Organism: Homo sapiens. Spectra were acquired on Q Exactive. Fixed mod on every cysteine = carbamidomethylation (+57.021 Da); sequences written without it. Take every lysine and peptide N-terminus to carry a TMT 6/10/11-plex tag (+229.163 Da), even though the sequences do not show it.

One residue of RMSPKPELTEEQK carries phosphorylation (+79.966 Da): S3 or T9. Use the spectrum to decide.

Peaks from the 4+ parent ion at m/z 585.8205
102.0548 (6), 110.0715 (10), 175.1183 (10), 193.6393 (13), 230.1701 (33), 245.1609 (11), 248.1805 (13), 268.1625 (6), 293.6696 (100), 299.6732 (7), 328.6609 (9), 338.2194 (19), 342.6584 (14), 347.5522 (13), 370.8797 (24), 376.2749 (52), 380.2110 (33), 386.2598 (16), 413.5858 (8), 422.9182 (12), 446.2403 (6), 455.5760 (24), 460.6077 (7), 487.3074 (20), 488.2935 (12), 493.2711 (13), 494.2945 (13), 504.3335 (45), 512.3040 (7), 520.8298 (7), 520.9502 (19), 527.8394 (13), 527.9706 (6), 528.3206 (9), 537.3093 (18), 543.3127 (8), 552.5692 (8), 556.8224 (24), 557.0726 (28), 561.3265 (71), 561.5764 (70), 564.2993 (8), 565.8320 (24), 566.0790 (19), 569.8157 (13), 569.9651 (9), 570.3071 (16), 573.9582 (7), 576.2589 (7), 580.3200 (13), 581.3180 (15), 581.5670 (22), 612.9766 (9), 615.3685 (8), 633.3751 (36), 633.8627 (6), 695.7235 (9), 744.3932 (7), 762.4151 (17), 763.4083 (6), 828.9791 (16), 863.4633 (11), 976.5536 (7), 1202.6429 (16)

b5^3+ at 380.2110, b7^3+ at 455.5760 and y8 at 1202.6429 can be explained by S3 but not by T9. The site of modification is S3; the peptide is RMS(+79.97)PKPELTEEQK.

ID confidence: secure, 99%
Peaks accounted for:
mz,ion
102.0548,immonium E
193.6393,b1^2+
230.1701,cleaved tag
293.6696,b3-98^2+
342.6584,b3^2+
376.2749,y1
380.2110,b5^3+
455.5760,b7^3+
487.3074,y2-17
493.2711,b8^3+
504.3335,y2
520.8298,b5-98^2+
561.3265,prec-98^4+
561.5764,prec-98^4+ isotope
569.8157,b5^2+
569.9651,b10^3+
570.3071,b10^3+ isotope
581.3180,prec-18^4+
581.5670,prec-17^4+
612.9766,b11^3+
615.3685,y3-18
633.3751,y3
762.4151,y4
763.4083,y4 isotope
828.9791,y10^2+
863.4633,y5
976.5536,y6
1202.6429,y8